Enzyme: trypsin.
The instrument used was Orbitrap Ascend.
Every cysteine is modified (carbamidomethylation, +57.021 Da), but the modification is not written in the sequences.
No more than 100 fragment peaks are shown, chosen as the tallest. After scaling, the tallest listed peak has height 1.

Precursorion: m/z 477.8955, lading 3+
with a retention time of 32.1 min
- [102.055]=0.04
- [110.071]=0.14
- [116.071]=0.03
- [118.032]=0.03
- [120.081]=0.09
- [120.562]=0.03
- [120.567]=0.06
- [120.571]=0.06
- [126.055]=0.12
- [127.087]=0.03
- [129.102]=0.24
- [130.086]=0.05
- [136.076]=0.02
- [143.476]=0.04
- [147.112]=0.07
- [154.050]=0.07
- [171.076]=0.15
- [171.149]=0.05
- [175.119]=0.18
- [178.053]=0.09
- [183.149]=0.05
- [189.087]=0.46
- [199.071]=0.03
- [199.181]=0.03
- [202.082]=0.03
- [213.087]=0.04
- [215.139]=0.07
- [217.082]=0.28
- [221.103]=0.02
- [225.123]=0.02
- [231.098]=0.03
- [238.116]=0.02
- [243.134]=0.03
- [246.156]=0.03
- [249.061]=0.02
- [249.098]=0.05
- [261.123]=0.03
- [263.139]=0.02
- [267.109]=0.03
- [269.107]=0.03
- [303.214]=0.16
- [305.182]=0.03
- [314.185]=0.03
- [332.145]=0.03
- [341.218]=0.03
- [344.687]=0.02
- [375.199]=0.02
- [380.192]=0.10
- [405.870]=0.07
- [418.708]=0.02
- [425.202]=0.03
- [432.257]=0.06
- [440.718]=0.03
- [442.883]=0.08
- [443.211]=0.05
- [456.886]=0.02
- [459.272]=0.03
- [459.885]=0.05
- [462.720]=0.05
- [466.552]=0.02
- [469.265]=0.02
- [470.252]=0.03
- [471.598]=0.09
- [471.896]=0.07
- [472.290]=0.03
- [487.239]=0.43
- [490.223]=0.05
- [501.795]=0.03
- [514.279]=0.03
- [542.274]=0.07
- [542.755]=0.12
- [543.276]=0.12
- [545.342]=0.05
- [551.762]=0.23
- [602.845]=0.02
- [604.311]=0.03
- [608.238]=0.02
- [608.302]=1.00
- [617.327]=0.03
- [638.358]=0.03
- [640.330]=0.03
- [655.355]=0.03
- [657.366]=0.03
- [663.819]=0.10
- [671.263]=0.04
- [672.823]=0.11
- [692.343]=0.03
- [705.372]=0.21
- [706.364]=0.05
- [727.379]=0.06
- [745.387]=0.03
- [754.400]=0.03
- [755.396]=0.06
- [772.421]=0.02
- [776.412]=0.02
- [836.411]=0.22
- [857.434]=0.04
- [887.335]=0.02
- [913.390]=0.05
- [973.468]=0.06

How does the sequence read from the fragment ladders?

The precursor at m/z 477.8955, charge 3+, has a neutral mass of 1430.665 Da.

The y series is read from the C-terminus and starts from water plus a proton (19.018):
y1 175.119: +156.101 = R
y2 303.214: +128.095 = K
y3 432.257: +129.043 = E
y4 545.342: +113.085 = L/I
y5 705.372: +160.030 = C(+57.02)
y6 836.411: +131.039 = M
y7 973.468: +137.057 = H
The gap from the last y ion to the whole peptide (MH+) is 458.20, which corresponds to an unresolved gap

b ions in order from the N-terminus, measured from a proton (1.007):
b2 217.082: +216.075 = possibly D + T, or E + S (order not shown)
b? 887.335: +670.253 = an unresolved gap

b 217.082 plus y 973.468 differs from the neutral mass plus two protons by 242.13 = possibly E + L/I, or K + N (order not shown)

The steps fix <216.075><242.13>HMCLEKR, where a mass stands for residues that they leave open. Mass does not tell L from I, so L stands for either.

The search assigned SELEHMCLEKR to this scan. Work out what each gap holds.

216.075 Da is SE, whose residues add up to 216.075.
242.13 Da is LE, whose residues add up to 242.127.
Total: 1430.665 Da calculated, 1430.665 Da from the precursor.

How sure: 0.99
Peak annotations: 175.119 is y1, 303.214 is y2, 432.257 is y3, 545.342 is y4, 705.372 is y5, 836.411 is y6, 418.708 is y6 2+, 973.468 is y7, 487.239 is y7 2+, 551.762 is y8 2+, 608.302 is y9 2+, 405.870 is y9 3+, 672.823 is y10 2+, 217.082 is b2, 887.335 is b7, 542.755 is y8-H2O 2+, 663.819 is y10-H2O 2+, 199.071 is b2-H2O, 189.087 is a2, 471.896 is precursor-H2O 3+, 215.139 is internal EL-CO, 225.123 is internal EL-H2O, 243.134 is internal EL, 249.098 is internal EH-H2O, 267.109 is internal EH, 269.107 is internal HM, 380.192 is internal LEH, 102.055 is Imm-E, 110.071 is Imm-H